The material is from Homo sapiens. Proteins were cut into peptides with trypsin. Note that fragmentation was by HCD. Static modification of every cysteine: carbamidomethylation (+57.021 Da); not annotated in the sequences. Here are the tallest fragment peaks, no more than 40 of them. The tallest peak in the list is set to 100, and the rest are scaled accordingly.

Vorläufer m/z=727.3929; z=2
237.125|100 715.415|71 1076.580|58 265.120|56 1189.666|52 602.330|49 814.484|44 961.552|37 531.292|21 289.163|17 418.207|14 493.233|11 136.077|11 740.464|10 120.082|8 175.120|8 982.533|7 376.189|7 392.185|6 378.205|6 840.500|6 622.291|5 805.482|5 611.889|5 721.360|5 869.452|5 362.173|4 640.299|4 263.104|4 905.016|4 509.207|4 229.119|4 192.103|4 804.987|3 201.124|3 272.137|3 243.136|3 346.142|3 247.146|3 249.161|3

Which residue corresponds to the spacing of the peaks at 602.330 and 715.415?
Delta = 113.085; match: leucine or isoleucine (L/I) (residue mass 113.084).

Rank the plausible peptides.
TYLDFVLALENR (0.99)

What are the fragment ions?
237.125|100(a2) 715.415|71(y6) 1076.580|58(y9) 265.120|56(b2) 1189.666|52(y10) 602.330|49(y5) 814.484|44(y7) 961.552|37(y8) 531.292|21(y4) 289.163|17(y2) 418.207|14(y3) 493.233|11(b4) 136.077|11(Imm-Y) 740.464|10(none) 120.082|8(Imm-F) 175.120|8(y1) 982.533|7(none) 376.189|7(LDF internal) 392.185|6(YLD internal) 378.205|6(b3) 840.500|6(none) 622.291|5(b5-H2O) 805.482|5(none) 611.889|5(none) 721.360|5(b6-H2O) 869.452|5(none) 362.173|4(DFV internal) 640.299|4(b5) 263.104|4(DF internal) 905.016|4(none) 509.207|4(none) 229.119|4(LD internal) 192.103|4(none) 804.987|3(none) 201.124|3(LD-CO internal) 272.137|3(y2-NH3) 243.136|3(LE internal) 346.142|3(none) 247.146|3(FV internal) 249.161|3(none)